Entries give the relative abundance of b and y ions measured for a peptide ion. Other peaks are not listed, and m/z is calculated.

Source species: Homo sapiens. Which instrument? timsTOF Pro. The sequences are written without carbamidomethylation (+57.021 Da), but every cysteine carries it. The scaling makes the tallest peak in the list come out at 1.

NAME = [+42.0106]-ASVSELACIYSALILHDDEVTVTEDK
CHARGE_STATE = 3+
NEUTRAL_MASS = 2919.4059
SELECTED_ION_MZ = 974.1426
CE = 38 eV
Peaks
300.155;0.58 = b3
387.187;0.39 = b4
391.182;0.43 = y3
516.230;0.42 = b5
629.314;0.91 = b6
692.346;0.33 = y6
700.351;0.39 = b7
791.415;0.21 = y7
892.949;0.14 = y16++
920.457;0.23 = y8
974.481;0.43 = y17++
1031.023;0.33 = y18++
1111.038;0.48 = y19++
1146.557;1.00 = y20++
1203.099;0.52 = y21++
1267.620;0.37 = y22++
1287.570;0.13 = y11
1311.136;0.33 = y23++
END

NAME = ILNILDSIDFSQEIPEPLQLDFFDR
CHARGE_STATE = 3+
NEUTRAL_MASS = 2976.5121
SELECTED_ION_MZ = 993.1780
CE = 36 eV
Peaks
341.218;0.99 = b3
437.214;0.36 = y3
454.302;0.39 = b4
567.386;0.24 = b5
575.798;0.84 = y9++
584.283;0.59 = y4
682.413;0.26 = b6
688.846;0.66 = y11++
745.388;1.00 = y12++
769.445;0.32 = b7
812.394;0.33 = y6
882.529;0.40 = b8
940.452;0.84 = y7
997.556;0.41 = b9
1144.625;0.49 = b10
1150.589;0.66 = y9
1376.179;0.23 = y23++
1376.684;0.38 = y11
1488.758;0.26 = b13
END

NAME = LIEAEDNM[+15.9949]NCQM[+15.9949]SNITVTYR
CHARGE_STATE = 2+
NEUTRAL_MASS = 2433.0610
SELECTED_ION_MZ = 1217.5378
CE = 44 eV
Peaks
338.182;0.59 = y2
427.255;0.57 = b4
439.230;1.00 = y3
538.298;0.57 = y4
556.298;0.46 = b5
639.346;0.63 = y5
671.325;0.32 = b6
752.430;0.37 = y6
932.403;0.23 = b8
953.505;0.06 = y8
1046.446;0.30 = b9
1334.535;0.23 = b11
1388.630;0.37 = y11
END

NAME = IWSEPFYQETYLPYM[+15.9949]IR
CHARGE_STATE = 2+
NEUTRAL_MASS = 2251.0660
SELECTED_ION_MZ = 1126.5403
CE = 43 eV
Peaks
300.171;1.00 = b2
387.203;0.94 = b3
516.245;0.86 = b4
695.354;0.27 = y5
760.366;0.40 = b6
808.439;0.79 = y6
971.502;0.40 = y7
1051.488;0.63 = b8
1180.531;0.55 = b9
1201.592;0.27 = y9
1492.714;0.37 = y11
END

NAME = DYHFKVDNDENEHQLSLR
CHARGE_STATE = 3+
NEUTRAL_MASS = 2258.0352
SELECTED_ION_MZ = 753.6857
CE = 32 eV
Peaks
375.235;0.35 = y3
416.156;0.04 = b3
441.743;0.39 = y7++
488.319;0.38 = y4
498.765;0.44 = y8++
563.225;0.19 = b4
563.286;0.33 = y9++
616.378;0.16 = y5
632.267;0.28 = b10++
677.821;0.50 = y11++
691.320;0.38 = b5
735.334;0.42 = y12++
753.437;0.27 = y6
753.810;0.12 = b12++
784.869;1.00 = y13++
790.388;0.53 = b6
822.340;0.57 = b13++
848.916;0.29 = y14++
886.369;0.26 = b14++
922.450;0.25 = y15++
986.427;0.14 = b16++
990.980;0.35 = y16++
996.522;0.44 = y8
1019.458;0.16 = b8
1134.485;0.23 = b9
1263.528;0.22 = b10
END

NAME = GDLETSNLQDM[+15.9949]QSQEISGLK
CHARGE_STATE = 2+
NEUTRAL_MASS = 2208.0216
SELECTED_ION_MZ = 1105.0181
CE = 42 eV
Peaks
317.218;0.55 = y3
404.250;0.57 = y4
415.182;0.58 = b4
516.230;1.00 = b5
517.334;0.95 = y5
603.262;0.92 = b6
646.377;0.70 = y6
774.436;0.64 = y7
1251.589;0.79 = y11
END

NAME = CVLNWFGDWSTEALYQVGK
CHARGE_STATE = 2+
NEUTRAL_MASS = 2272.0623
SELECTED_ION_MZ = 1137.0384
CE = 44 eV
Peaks
260.106;0.86 = b2
373.190;0.85 = b3
431.261;0.55 = y4
487.233;0.85 = b4
594.325;0.86 = y5
673.313;0.93 = b5
707.409;0.69 = y6
778.446;0.62 = y7
820.381;1.00 = b6
877.403;0.79 = b7
907.488;0.46 = y8
992.429;0.56 = b8
1095.568;0.21 = y10
1453.696;0.10 = y13
END

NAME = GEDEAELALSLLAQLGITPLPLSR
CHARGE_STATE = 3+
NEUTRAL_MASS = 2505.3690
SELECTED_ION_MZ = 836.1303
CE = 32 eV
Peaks
302.098;1.00 = b3
502.178;0.65 = b5
682.425;0.34 = y6
789.983;0.81 = y15++
815.342;0.60 = b8
953.578;0.64 = y9
END

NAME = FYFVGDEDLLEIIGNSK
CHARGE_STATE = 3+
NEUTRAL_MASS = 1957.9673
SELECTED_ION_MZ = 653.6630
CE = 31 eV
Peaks
311.139;0.63 = b2
348.188;0.57 = y3
405.209;1.00 = y4
458.207;0.41 = b3
518.293;0.68 = y5
557.276;0.25 = b4
631.377;0.50 = y6
760.420;0.45 = y7
858.367;0.57 = b7
873.504;0.67 = y8
973.394;0.40 = b8
1086.478;0.41 = b9
1199.562;0.18 = b10
1402.706;0.47 = y13
END

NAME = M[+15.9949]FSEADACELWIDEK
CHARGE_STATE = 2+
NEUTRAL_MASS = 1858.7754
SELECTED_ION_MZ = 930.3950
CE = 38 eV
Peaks
295.111;0.74 = b2
382.143;0.74 = b3
391.182;0.35 = y3
504.266;0.72 = y4
511.186;0.40 = b4
582.223;0.48 = b5
690.346;0.69 = y5
697.250;0.23 = b6
768.287;0.29 = b7
803.430;1.00 = y6
928.318;0.36 = b8
932.472;0.53 = y7
1057.360;0.46 = b9
1092.503;0.66 = y8
1163.540;0.38 = y9
1170.444;0.56 = b10
1278.567;0.28 = y10
1565.679;0.54 = y13
END

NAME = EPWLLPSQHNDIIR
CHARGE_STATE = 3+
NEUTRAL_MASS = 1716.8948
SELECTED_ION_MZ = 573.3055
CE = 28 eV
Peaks
288.203;0.14 = y2
384.212;0.25 = y6++
401.287;0.20 = y3
413.182;0.06 = b3
448.241;0.19 = y7++
491.757;0.47 = y8++
516.314;0.24 = y4
526.266;0.19 = b4
540.283;1.00 = y9++
596.825;0.88 = y10++
601.801;0.23 = b10++
630.357;0.83 = y5
639.350;0.21 = b5
653.367;0.21 = y11++
746.407;0.55 = y12++
767.416;0.32 = y6
772.399;0.10 = b13++
794.933;0.22 = y13++
895.474;0.11 = y7
951.493;0.02 = b8
982.506;0.17 = y8
1079.559;0.22 = y9
END

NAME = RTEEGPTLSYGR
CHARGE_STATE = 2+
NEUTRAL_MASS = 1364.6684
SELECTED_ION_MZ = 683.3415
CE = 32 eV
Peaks
387.199;0.80 = b3
516.241;0.86 = b4
696.367;1.00 = y6
771.363;0.88 = b7
793.420;0.98 = y7
850.442;0.38 = y8
884.447;0.60 = b8
971.479;0.59 = b9
979.484;0.48 = y9
1134.543;0.26 = b10
1209.575;0.92 = y11
END

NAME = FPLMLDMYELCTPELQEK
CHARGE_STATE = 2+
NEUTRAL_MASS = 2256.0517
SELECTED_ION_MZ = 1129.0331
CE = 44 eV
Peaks
358.213;0.79 = b3
404.214;0.50 = y3
489.253;0.94 = b4
517.298;1.00 = y4
602.337;0.30 = b5
717.364;0.53 = b6
743.393;0.33 = y6
844.441;0.65 = y7
848.404;0.61 = b7
1004.472;0.18 = y8
1011.468;0.66 = b8
1117.556;0.73 = y9
1140.510;0.44 = b9
1253.594;0.48 = b10
1409.662;0.16 = y11
END

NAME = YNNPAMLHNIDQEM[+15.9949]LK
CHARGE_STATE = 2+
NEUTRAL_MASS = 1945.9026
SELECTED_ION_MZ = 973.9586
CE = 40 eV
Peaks
278.114;0.96 = b2
664.333;0.49 = y5
691.287;1.00 = b6
779.360;0.76 = y6
892.444;0.79 = y7
941.430;0.82 = b8
1143.546;0.55 = y9
END